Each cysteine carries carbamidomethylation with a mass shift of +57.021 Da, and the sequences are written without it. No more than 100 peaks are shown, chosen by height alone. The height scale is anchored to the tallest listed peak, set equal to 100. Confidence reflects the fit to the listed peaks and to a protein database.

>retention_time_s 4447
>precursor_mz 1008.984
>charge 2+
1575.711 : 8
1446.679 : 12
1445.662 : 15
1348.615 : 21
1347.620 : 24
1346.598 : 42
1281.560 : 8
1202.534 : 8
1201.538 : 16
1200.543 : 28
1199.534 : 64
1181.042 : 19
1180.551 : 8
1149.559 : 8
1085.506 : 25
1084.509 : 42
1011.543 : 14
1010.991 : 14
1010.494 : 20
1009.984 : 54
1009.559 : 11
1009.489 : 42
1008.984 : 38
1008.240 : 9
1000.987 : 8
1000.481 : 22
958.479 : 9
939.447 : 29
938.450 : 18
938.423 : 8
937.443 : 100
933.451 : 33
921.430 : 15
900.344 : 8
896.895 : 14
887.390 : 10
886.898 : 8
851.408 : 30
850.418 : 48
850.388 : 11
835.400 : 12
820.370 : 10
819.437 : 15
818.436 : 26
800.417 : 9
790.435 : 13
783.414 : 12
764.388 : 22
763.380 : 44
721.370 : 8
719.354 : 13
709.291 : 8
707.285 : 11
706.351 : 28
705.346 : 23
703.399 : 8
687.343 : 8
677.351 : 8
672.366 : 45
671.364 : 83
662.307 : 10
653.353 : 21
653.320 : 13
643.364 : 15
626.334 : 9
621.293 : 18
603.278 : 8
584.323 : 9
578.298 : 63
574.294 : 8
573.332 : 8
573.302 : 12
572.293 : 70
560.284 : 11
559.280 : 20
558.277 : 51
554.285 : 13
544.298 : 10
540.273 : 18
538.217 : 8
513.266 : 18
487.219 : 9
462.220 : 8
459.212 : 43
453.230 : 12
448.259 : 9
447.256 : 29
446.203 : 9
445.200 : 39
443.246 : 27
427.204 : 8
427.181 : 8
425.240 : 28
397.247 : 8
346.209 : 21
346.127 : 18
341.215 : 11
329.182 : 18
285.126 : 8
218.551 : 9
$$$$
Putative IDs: {"LLSEEVFDFSSGQMTQAK": 0.99}
Modifications: none | Chemical formula: C88H137N21O31S | Backbone bonds with an ion: 12 of 17 | Measured neutral mass: 2015.953 Da | Residues whose order the peaks leave open: L1-E4, Q16-K18
Peak assignments: y3 at 346.209, y4 at 447.256, y5 at 578.298, y6 at 706.351, y7 at 763.380, y8 at 850.418, y9 at 937.443, y10 at 1084.509, y11 at 1199.534, y12 at 1346.598, y13 at 1445.662, b4 at 443.246, b5 at 572.293, b6 at 671.364, b7 at 818.436, b8 at 933.451, y3-NH3 at 329.182, y16-H2O 2+ at 886.898, y16-NH3 2+ at 887.390, b4-H2O at 425.240, b5-H2O at 554.285, b6-H2O at 653.353, b7-H2O at 800.417, b10-H2O at 1149.559, a5 at 544.298, a6 at 643.364, a7 at 790.435, precursor-NH3 2+ at 1000.481, precursor 2+ at 1008.984, int(SEE) at 346.127, int(LSEE) at 459.212, y4 isotope at 448.259, b5 isotope at 573.302, b6 isotope at 672.366, y7 isotope at 764.388, b7 isotope at 819.437, y9 isotope at 938.450, precursor-NH3 2+ isotope at 1000.987, precursor 2+ isotope at 1009.489, precursor 2+ 2nd isotope at 1009.984, precursor 2+ 3rd isotope at 1010.494, y10 isotope at 1085.506, y11 isotope at 1200.543, y11 2nd isotope at 1201.538, y11 3rd isotope at 1202.534

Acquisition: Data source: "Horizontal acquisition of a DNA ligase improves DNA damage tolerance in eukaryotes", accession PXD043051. Source organism: Adineta vaga. Recorded for this sample: material: whole animal soluble protein extract. The sample was digested using trypsin. Spectrometer: timsTOF Pro.